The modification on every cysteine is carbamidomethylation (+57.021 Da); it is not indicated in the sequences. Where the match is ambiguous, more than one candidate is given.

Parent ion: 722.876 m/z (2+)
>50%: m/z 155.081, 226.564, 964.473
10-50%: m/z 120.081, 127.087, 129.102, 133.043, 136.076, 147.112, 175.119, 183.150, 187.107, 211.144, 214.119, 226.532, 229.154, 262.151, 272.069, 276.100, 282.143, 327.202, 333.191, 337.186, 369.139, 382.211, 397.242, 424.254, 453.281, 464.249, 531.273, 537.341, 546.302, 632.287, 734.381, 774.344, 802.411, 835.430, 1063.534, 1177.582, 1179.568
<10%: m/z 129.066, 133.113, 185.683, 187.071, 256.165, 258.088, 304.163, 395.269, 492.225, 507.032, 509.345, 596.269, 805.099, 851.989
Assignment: GPINVETSTGGVWK (very high)
Modified residues: none; Elemental formula: C64H101N17O21; Monoisotopic mass: 1443.7358 Da; Bond coverage: 9 of 13; From protein: TIGR00266 family protein (CBS1_04725, A0ABX5QRW5); Protein positions: 36-49
Identified fragments:
- 127.087: a2
- 129.102: y1-H2O
- 147.112: y1
- 155.081: b2
- 214.119: internal-GGV
- 327.202: internal-INV
- 333.191: y2
- 382.211: b4
- 424.254: internal-PINV
- 464.249: b5-NH3
- 546.302: y5
- 734.381: y7
- 835.430: y8
- 964.473: y9
- 1063.534: y10
- 1177.582: y11

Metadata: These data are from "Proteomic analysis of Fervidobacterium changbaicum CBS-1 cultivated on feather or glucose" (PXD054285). Sample origin: Fervidobacterium changbaicum. Experimental condition: strain: CBS-1; genome: CP026721. The protease used was trypsin. Recorded on Orbitrap Exploris 480.